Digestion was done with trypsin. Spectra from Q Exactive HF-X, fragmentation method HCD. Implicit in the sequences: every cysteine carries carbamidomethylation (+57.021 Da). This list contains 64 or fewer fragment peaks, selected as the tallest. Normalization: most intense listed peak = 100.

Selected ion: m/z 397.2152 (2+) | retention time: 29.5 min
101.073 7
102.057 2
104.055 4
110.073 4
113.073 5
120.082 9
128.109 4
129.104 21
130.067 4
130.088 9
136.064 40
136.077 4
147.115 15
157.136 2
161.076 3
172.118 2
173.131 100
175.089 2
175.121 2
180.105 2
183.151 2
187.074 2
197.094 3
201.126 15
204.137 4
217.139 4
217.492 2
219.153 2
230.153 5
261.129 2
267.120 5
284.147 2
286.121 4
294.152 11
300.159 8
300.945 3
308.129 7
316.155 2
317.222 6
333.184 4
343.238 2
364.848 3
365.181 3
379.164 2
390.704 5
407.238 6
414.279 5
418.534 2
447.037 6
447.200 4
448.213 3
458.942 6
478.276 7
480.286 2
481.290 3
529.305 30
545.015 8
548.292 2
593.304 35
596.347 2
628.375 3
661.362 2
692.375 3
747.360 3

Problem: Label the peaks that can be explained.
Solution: a2 173.131, y5 593.304, y5-CH4SO 529.305, y1-H2O 129.104, b2 201.126, y1 147.115, y2 294.152, y1-NH3 130.088, DAL internal 300.159, y4 478.276, y3 407.238, y2-CH4SO 230.153, y4-CH4SO 414.279, DALM[+15.9949] internal 447.200, imm M 104.055, y6 692.375, y6-CH4SO 628.375, y3-CH4SO 343.238, LM[+15.9949] internal 261.129, DA internal 187.074, b3 316.155

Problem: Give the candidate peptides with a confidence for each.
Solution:
1) TVDALM[+15.9949]K [very high]

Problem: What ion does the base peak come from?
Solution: The peak at m/z 173.131 belongs to a2, i.e. the first 2 residues (TV), charge 1+, minus CO.

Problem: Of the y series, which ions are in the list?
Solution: y1, y2, y3, y4, y5 and y6.

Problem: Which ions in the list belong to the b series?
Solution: b2 and b3.

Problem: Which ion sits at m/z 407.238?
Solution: That's y3 at m/z 407.238, in other words the last 3 residues (LMK), charge 1+.